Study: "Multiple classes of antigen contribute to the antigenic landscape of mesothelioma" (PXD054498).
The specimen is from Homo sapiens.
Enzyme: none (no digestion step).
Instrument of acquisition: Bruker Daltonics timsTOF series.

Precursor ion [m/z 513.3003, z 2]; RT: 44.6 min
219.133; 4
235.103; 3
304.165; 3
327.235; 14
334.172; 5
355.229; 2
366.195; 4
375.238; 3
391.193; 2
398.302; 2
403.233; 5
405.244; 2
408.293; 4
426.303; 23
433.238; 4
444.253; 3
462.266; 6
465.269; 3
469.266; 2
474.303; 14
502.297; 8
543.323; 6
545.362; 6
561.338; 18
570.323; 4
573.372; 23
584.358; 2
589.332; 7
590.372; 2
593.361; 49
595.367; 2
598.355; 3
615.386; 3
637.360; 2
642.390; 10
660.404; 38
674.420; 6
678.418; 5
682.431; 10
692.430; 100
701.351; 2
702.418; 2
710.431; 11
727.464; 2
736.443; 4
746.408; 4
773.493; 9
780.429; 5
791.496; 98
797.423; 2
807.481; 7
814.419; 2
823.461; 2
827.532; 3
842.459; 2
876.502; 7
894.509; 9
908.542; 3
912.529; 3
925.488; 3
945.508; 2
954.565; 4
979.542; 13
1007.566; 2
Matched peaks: y2 (219.133), y3 (366.195), y4 (465.269), y5 (593.361), y6 (692.430), y7 (791.496), y8 (954.565), b2 (235.103), b3 (334.172), b4 (433.238), b5 (561.338), b6 (660.404), b7 (807.481), b8 (894.509), y6-H2O (674.420), y7-H2O (773.493), y8-NH3++ (469.266), b5-H2O (543.323), b6-H2O (642.390), b8-H2O (876.502), a4 (405.244), int VVK (327.235), int KVF (375.238), int VVKV (426.303), int KVFS (462.266), int VKVF (474.303)
Candidates:
1. AYVVKVFSL, probability 0.99
PTMs: none
Mass error: -9.4 ppm
Cleavages seen: 8 of 8
Source protein: Complement C3 (C3, P01024)
Residues: 1080-1088
Protein's organism: Homo sapiens